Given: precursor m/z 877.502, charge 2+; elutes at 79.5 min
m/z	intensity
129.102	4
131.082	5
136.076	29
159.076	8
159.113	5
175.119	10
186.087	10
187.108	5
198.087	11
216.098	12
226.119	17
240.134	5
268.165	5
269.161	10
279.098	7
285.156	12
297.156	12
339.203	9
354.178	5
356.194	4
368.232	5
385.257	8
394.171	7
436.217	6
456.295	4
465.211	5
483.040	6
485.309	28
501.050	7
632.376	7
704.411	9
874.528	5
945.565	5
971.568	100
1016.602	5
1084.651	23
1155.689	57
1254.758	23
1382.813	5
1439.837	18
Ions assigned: 175.119 [y1], 385.257 [y3], 456.295 [y4], 704.411 [y6], 971.568 [y9], 1084.651 [y10], 1155.689 [y11], 1254.758 [y12], 1382.813 [y13], 1439.837 [y14], 216.098 [b3], 368.232 [y3-NH3], 198.087 [b3-H2O], 297.156 [b4-H2O], 354.178 [b5-H2O], 131.082 [internal-AS-CO], 159.076 [internal-AS], 159.113 [internal-SV-CO], 186.087 [internal-GQ], 187.108 [internal-SV], 268.165 [internal-PAV], 285.156 [internal-VGQ], 356.194 [internal-GQVA]
What it could be: {"GASVGQVALPAVFTAPIR": "almost certain, 99%"}
Modified residues: none; Theoretical neutral mass: 1752.9887 Da; Bonds covered: 11 of 17; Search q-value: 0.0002; Species: Salpingoeca rosetta; Order taken from the database: G1-S3, P10-V12, F13-T14, P16-I17

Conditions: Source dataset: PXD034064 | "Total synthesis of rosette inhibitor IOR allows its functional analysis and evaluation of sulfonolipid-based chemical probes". Proteolysis was carried out with trypsin.